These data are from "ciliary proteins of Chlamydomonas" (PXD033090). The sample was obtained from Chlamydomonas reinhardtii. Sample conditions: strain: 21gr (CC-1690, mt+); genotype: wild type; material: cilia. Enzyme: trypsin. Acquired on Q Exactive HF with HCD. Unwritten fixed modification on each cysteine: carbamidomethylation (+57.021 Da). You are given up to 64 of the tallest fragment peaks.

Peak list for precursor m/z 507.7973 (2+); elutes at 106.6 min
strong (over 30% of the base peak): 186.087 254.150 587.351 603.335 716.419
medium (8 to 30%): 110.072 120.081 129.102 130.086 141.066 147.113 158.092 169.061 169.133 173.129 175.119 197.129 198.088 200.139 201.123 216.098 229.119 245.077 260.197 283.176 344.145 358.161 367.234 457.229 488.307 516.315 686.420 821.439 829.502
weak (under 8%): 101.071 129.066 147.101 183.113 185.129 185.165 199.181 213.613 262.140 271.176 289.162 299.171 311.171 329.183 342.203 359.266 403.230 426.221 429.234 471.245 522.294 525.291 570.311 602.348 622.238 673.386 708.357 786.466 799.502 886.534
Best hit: ANILDEVIK
Reliability: 0.99
Mods: none; Precursor mass error: +4.3 ppm; Share of listed intensity explained: 46%; Backbone bonds with an ion: 7 of 8; From protein: Coiled-coil flagellar protein (MBO2, Q8S4W6); Residues: 628-636; Species: Chlamydomonas reinhardtii; Residues the ladder does not order: A1-N2
Ions assigned:
ion	m/z
y1-H2O	129.102
y1-NH3	130.086
y1	147.113
a2	158.092
b2-NH3	169.061
b2	186.087
y2	260.197
a3	271.176
b3	299.171
ILD internal	342.203
DEV internal	344.145
LDE internal	358.161
y3	359.266
LDEV internal	457.229
ILDE internal	471.245
y4	488.307
y5	603.335
y6	716.419
y7	829.502
Probably co-isolated: GASLVALIDR, charge 2, m/z 507.80; its peaks: b2 129.066, y1 175.119, b3 216.098, b4 329.183, y3 403.230, y4 516.315, y5 587.351, y6 686.420, y7 799.502, y8 886.534